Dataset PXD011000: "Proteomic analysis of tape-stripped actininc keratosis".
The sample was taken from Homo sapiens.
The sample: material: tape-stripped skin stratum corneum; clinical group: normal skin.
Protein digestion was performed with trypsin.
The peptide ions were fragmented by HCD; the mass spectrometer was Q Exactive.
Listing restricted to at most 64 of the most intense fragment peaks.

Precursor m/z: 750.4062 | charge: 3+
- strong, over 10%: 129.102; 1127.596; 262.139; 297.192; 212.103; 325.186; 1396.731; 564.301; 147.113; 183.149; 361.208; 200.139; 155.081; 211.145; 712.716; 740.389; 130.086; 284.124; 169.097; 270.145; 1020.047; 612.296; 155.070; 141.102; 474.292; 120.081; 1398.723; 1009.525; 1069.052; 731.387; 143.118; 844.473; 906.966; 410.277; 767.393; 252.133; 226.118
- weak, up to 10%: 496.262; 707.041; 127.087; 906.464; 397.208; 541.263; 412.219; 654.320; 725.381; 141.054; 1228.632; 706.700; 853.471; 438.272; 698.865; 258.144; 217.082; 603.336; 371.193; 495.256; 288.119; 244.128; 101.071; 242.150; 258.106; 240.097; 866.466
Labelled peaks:
* 147.113 = y1+ +K
* 262.139 = y2+ +D
* 361.208 = y3+ +V
* 474.292 = y4+ +I
* 603.336 = y5+ +E
* 731.387 = y6+ +Q
* 844.473 = y7+ +I
* 1127.596 = y9+ +PE(+57.02)
* 564.301 = y9++
* 1228.632 = y10+ +T
* 1396.731 = y12+ +PA
* 698.865 = y12++
* 906.464 = y16++
* 1020.047 = y19++ +GGL
* 211.145 = b2+ +IP
* 325.186 = b4+ +GG
* 438.272 = b5+ +L
* 725.381 = b8+ +SEA
* 853.471 = b9+ +K
* 129.102 = y1-H2O+
* 130.086 = y1-NH3+
* 244.128 = y2-H2O+
* 183.149 = a2+
* 297.192 = a4+
* 410.277 = a5+
* 127.087 = internal PG-CO
* 141.102 = internal PA-CO
* 155.081 = internal PG
* 169.097 = internal PA
* 200.139 = internal AK
* 212.103 = internal PGG
* 217.082 = internal SE
* 240.097 = internal QE-H2O
* 242.150 = internal IQ
* 252.133 = internal PAT-H2O
* 258.106 = internal QE
* 258.144 = internal GLS
* 270.145 = internal PAT
* 284.124 = internal PE(+57.02)
* 288.119 = internal SEA
* 371.193 = internal IQE
* 397.208 = internal PE(+57.02)I
* 412.219 = internal PGGLS
* 541.263 = internal PGGLSE
* 767.393 = internal PE(+57.02)IQEI
* 101.071 = Imm-Q
* 906.966 = y16++ M+1
Ranked matches:
#1 IPGGLSEAKPATPE(+57.02)IQEIVDK, favoured
Neutral mass: 2248.197 Da